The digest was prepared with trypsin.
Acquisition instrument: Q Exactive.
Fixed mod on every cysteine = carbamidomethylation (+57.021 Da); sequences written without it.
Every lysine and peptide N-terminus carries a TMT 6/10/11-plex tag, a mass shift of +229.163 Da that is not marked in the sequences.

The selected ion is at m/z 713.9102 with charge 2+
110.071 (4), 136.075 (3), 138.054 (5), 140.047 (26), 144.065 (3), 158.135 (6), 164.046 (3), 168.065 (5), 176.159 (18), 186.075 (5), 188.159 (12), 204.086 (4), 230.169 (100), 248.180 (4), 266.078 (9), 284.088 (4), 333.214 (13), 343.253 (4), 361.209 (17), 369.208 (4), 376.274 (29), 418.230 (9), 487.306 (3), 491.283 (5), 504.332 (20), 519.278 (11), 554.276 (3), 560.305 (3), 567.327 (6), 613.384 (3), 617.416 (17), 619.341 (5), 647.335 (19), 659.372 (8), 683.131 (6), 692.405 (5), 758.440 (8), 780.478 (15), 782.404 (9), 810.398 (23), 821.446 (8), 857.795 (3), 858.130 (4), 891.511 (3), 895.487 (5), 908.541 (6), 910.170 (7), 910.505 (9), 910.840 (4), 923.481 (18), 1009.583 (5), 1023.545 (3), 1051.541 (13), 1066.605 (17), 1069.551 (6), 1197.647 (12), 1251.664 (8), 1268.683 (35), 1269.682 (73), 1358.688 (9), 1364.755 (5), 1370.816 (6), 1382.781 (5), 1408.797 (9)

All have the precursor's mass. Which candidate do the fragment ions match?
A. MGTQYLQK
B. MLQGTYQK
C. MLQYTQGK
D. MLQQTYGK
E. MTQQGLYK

MGTQYLQK, candidate A. Matched ions (b and y): 14 for A, 7 for B, 4 for C, 4 for D and 4 for E.

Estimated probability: 0.99
Peak annotations:
- 136.075: imm Y
- 230.169: cleaved tag
- 333.214: a1
- 361.209: b1
- 376.274: y1
- 418.230: b2
- 487.306: y2-NH3
- 491.283: a3
- 504.332: y2
- 519.278: b3
- 617.416: y3
- 619.341: a4
- 647.335: b4
- 780.478: y4
- 782.404: a5
- 810.398: b5
- 891.511: y5-NH3
- 895.487: a6
- 908.541: y5
- 923.481: b6
- 1009.583: y6
- 1023.545: a7
- 1051.541: b7
- 1066.605: y7